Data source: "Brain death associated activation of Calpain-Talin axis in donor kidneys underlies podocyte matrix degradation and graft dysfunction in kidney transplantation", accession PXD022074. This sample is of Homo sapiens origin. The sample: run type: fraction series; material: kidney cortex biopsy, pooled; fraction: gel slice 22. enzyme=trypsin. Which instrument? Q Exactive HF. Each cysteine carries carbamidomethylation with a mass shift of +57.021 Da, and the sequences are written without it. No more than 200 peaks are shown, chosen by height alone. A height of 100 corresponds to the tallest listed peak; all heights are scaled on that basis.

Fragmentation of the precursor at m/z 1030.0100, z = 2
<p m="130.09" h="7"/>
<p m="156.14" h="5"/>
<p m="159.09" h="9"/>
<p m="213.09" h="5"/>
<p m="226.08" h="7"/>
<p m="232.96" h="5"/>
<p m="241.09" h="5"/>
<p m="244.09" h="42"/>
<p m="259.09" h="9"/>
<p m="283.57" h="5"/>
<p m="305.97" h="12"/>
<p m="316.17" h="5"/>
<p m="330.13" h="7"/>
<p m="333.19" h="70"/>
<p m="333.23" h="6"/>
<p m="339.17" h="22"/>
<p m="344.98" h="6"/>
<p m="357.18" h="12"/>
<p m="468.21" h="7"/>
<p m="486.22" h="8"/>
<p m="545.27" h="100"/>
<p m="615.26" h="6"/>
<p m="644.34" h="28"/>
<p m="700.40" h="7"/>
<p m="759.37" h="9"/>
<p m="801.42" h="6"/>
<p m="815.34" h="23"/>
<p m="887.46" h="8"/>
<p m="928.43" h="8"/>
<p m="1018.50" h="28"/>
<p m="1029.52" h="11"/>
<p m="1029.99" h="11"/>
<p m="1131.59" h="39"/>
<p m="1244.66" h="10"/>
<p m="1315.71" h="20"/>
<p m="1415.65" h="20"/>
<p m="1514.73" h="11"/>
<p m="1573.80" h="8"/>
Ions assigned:
333.19  y2 +WK
545.27  y4 +PD
644.34  y5 +V
759.37  y6 +D
887.46  y7 +K
1018.50  y8 +M
1131.59  y9 +I
1244.66  y10 +I
1315.71  y11 +A
1573.80  y13 +EE
244.09  b2 +EN
357.18  b3 +L
486.22  b4 +E
615.26  b5 +E
815.34  b7 +EA
928.43  b8 +I
1415.65  b12
1514.73  b13 +V
130.09  y1-NH3
316.17  y2-NH3
226.08  b2-H2O
339.17  b3-H2O
468.21  b4-H2O
213.09  int PD
259.09  int EE
330.13  int EEA
159.09  imm W
Best candidate: ENLEEEAIIMKDVPDWK
How sure: 99%
Chemical formula: C91H143N21O31S | Theoretical neutral mass: 2057.9980 Da | Intensity explained: 87% | Cleavages seen: 13 of 16 | Organism: Homo sapiens | Observed mass: 2058.005 Da